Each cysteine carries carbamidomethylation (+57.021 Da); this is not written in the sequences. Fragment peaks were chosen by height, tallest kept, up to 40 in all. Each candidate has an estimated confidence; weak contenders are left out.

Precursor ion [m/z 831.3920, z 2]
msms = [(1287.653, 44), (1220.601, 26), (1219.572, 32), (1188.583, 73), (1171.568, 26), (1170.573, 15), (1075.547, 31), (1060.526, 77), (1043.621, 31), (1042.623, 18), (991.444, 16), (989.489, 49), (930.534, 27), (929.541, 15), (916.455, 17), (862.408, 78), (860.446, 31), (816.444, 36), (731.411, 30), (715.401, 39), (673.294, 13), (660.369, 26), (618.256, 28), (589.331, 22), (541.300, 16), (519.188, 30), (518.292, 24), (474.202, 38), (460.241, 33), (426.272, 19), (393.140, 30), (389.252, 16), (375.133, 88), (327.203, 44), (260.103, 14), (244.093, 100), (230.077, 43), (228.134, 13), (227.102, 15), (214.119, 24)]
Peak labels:
  389.252 y3 +ITR
  518.292 y4 +E
  589.331 y5 +A
  660.369 y6 +A
  731.411 y7 +A
  860.446 y8 +E
  989.489 y9 +E
  1060.526 y10 +A
  1188.583 y11 +Q
  1287.653 y12 +V
  244.093 b2 +(+43.01)-EA
  375.133 b3 +M
  474.202 b4 +V
  673.294 b6 +QA
  1170.573 y11-H2O
  1171.568 y11-NH3
  214.119 internal AAA
  228.134 internal VQ
Best candidate: (+43.01)-EAMVQAEEAAAEITR
Certainty: 0.99
Modified residues: carbamylation on the N-terminus
Chemical formula: C67H112N20O27S
Explained intensity: 53%
Taxon: Homo sapiens
Measured neutral mass: 1660.769 Da
Order not shown by the fragments: E1-A2, I13-R15

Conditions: The specimen is from Homo sapiens. Experimental condition: run type: fraction series; material: cell lysate tryptic digest; method: 2D SCX-RP UHPLC-MS/MS, long gradients; fraction: SCX flow-through. Proteolysis: trypsin. Tandem mass spectra were obtained by HCD.